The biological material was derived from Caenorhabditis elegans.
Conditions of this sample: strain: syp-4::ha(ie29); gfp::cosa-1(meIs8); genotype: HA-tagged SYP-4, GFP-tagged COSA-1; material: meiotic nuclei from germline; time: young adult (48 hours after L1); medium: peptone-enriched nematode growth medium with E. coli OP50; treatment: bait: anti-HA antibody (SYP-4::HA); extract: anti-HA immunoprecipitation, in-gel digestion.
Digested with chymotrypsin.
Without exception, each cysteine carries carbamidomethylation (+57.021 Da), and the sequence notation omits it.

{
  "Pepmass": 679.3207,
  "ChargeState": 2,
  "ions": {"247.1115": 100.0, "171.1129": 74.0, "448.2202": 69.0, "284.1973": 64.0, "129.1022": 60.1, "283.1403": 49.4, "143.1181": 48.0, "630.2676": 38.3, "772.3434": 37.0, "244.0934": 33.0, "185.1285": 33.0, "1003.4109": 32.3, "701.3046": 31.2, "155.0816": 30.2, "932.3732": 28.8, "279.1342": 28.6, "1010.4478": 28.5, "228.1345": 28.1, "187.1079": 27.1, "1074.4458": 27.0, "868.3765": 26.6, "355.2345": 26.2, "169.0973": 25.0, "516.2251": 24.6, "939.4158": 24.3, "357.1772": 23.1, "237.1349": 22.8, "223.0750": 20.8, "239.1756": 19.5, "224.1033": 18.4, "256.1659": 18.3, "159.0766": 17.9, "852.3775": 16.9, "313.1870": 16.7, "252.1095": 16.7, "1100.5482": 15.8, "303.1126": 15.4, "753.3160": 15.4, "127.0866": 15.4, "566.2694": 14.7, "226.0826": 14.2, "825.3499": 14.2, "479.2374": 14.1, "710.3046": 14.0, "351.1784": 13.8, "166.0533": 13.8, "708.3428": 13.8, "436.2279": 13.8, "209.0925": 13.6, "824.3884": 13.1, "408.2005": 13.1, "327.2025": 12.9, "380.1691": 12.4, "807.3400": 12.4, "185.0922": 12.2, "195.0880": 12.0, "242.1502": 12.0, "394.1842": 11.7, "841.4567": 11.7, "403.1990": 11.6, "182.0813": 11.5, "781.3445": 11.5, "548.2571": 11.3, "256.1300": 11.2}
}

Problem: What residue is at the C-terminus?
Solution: Methionine (M).

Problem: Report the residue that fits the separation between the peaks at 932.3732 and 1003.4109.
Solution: Observed 71.0377, residue mass 71.0371, matched to alanine (A).

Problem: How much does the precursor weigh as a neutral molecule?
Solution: Computed: 1356.627 Da. Method: (m/z − 1.00728) × 2.

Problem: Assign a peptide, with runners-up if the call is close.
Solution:
1. AVIAACAAGGHGVGM[Oxidation] [99%]

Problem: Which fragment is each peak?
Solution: 143.12 (a2), 159.08 (y2-CH4SO), 166.05 (y1), 171.11 (b2), 223.08 (y2), 252.11 (internal GGH), 256.17 (internal IAA), 284.20 (b3), 303.11 (internal AAC), 351.18 (internal GHGV), 355.23 (b4), 516.23 (y5), 566.27 (y7-CH4SO), 630.27 (y7), 701.30 (y8), 708.34 (y9-CH4SO), 772.34 (y9), 868.38 (y10-CH4SO), 932.37 (y10), 939.42 (y11-CH4SO), 1003.41 (y11), 1010.45 (y12-CH4SO), 1074.45 (y12)

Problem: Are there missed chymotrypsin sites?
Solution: Count: 0.

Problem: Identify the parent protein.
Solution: Probable 3-ketoacyl-CoA thiolase (hadb-1, P34255), residues 427 to 441.

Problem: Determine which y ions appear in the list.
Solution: y1, y2, y5, y7, y8, y9, y10, y11 and y12.

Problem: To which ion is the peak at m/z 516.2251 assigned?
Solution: The identity of the m/z 516.2251 peak is y5: the last 5 residues (HGVGM), charge 1+.